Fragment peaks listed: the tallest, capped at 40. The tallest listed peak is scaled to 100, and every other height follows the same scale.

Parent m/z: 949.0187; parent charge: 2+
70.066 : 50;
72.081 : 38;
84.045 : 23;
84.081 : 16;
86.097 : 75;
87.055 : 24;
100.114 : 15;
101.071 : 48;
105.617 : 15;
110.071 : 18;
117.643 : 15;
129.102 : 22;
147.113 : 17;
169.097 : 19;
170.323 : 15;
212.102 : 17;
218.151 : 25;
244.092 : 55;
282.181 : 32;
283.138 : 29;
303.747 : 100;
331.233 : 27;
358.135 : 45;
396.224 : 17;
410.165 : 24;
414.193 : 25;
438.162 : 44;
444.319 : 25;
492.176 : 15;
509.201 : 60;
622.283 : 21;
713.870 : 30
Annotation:
m/z 147.11: y(1) +K
m/z 218.15: y(2) +A
m/z 331.23: y(3) +L
m/z 444.32: y(4) +I
m/z 244.09: b(2) +QD
m/z 358.14: b(3) +N
m/z 129.10: y(1)-H2O
m/z 438.16: b(4)-NH3
m/z 509.20: b(5)-NH3
m/z 622.28: b(6)-NH3
m/z 101.07: a(1)
m/z 169.10: internal PA
m/z 212.10: internal NP
m/z 282.18: internal PAI
m/z 283.14: internal NPA
m/z 396.22: internal NPAI
m/z 70.07: Imm-P
m/z 72.08: Imm-V
m/z 84.05: Imm-Q-NH3
m/z 84.08: Imm-K-NH3
m/z 86.10: Imm-L/I
m/z 87.06: Imm-N
Rank 1: QDNPAIILADTSVDILAK 0.90
Elemental formula: C83H141N21O29
Monoisotopic mass: 1896.0204 Da
Explained intensity: 73%
Cleavages seen: 6 of 17
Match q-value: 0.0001
From protein: Phosphatidylethanolamine-binding protein (PEBP) family (PEBP) (FTRO_0080480, A0A3F3H4S0)
Position in protein: 164-181
Measured neutral mass: 1896.023 Da

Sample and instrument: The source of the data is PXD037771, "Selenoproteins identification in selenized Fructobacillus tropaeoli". Organism: Fructobacillus tropaeoli. Recorded for this sample: strain: CRL 2034; material: cell-free extract; medium: MRSf; time: 24 h growth; extract: size-exclusion chromatography selenium peak fraction, trypsin digest. Cleavage enzyme: trypsin. How were the spectra acquired? On Q Exactive HF, using HCD.